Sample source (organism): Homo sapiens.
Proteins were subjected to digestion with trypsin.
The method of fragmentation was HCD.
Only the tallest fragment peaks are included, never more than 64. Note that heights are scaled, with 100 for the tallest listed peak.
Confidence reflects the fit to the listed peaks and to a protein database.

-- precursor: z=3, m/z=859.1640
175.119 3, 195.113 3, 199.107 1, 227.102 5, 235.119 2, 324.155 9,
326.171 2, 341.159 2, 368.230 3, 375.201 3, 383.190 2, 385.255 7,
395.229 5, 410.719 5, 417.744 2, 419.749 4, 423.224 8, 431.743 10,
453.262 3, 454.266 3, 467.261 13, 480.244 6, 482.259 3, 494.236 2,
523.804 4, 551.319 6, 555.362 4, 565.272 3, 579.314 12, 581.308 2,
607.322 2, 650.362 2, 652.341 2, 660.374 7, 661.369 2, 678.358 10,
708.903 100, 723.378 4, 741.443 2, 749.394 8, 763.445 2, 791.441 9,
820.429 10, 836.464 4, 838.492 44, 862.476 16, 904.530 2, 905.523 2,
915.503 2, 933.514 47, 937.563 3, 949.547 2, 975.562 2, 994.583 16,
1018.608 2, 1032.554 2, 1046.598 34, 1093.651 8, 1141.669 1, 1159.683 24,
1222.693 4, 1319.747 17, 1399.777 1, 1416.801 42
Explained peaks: y1 +R (175.119), y3 +PL (385.255), y5 +GL (555.362), y6 +W (741.443), y7 +P (838.492), y7^2 (419.749), y8 +V (937.563), y9 +G (994.583), y10 +V (1093.651), y11 +E (1222.693), y12 +P (1319.747), y12^2 (660.374), y13 +P (1416.801), y13^2 (708.903), b6 (607.322), b7 +A (678.358), b8 +L (791.441), b9 +A (862.476), b9^2 (431.743), b10 +A (933.514), b10^2 (467.261), b11 +L (1046.598), b11^2 (523.804), b12 +L (1159.683), y3-NH3 (368.230), y13-NH3 (1399.777), b10-H2O (915.503), b12-H2O (1141.669), a7 (650.362), a8 (763.445), a10 (905.523), a11 (1018.608), internal PP (195.113), internal PE-CO (199.107), internal PE (227.102), internal PH (235.119), internal PPE (324.155), internal PEV (326.171), internal PWG (341.159), internal PEVG (383.190), internal PPEV (423.224), internal PPEVG (480.244), internal PEVGV (482.259), internal PHSTA (494.236), internal PHSTAA (565.272), internal PPEVGV (579.314)
Best candidate: LPHSTAALAALLPPEVGVPWGLPLR - almost certain
Monoisotopic mass: 2574.4686 Da
Mass error: +0.6 ppm
Explained intensity: 88%
Backbone bonds with an ion: 17 of 24
Taxon: Homo sapiens
Residues the ladder does not order: L1-A6, G21-L22, P23-L24